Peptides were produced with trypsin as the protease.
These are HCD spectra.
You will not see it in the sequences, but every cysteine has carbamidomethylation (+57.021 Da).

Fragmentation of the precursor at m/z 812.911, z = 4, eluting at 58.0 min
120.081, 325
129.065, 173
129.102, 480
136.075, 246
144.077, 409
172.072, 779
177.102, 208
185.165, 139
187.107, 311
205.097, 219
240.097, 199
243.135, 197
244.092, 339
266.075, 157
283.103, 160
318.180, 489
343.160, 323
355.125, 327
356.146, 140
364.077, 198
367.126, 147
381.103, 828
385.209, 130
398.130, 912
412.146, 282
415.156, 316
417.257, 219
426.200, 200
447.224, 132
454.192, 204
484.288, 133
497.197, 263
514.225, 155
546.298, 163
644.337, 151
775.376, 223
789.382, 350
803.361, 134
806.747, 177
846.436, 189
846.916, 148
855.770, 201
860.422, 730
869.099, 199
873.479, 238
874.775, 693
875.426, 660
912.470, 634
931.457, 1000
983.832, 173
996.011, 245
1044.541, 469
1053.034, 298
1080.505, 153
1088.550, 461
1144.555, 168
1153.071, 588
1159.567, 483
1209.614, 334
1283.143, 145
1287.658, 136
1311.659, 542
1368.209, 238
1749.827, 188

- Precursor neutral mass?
  Evaluating 4 × (m/z − 1.00728) gives 3247.615 Da.

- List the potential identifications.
    [Carbamyl]-QQDVLGFLEANKIGFEEKDIAANEENRK [99%]

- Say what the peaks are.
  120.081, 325 Imm-F
129.065, 173 n/a
129.102, 480 y1-H2O+
136.075, 246 n/a
144.077, 409 a1+
172.072, 779 b1+
177.102, 208 internal GF-CO
185.165, 139 n/a
187.107, 311 n/a
205.097, 219 internal GF
240.097, 199 n/a
243.135, 197 internal LE
244.092, 339 internal QD
266.075, 157 n/a
283.103, 160 b2-NH3+
318.180, 489 internal LGF
343.160, 323 internal QDV
355.125, 327 n/a
356.146, 140 n/a
364.077, 198 n/a
367.126, 147 n/a
381.103, 828 n/a
385.209, 130 internal DVLG
398.130, 912 b3-NH3+
412.146, 282 n/a
415.156, 316 b3+
417.257, 219 y3+
426.200, 200 n/a
447.224, 132 internal GFLE
454.192, 204 n/a
484.288, 133 n/a
497.197, 263 b4-NH3+
514.225, 155 b4+
546.298, 163 y4+
644.337, 151 y11++
775.376, 223 n/a
789.382, 350 y6+
803.361, 134 n/a
806.747, 177 y21+++
846.436, 189 n/a
846.916, 148 y14++
855.770, 201 y22+++
860.422, 730 y7+
869.099, 199 n/a
873.479, 238 n/a
874.775, 693 y23+++
875.426, 660 y15++
912.470, 634 y24+++
931.457, 1000 y8+
983.832, 173 y26+++
996.011, 245 y17++
1044.541, 469 y9+
1053.034, 298 y18++
1080.505, 153 n/a
1088.550, 461 y19++
1144.555, 168 b10+
1153.071, 588 y20++
1159.567, 483 y10+
1209.614, 334 y21++
1283.143, 145 y22++
1287.658, 136 y11+
1311.659, 542 y23++
1368.209, 238 y24++
1749.827, 188 y15+

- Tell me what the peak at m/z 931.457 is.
  m/z 931.457, ion y8+, the last 8 residues (AANEENRK), charge 1+.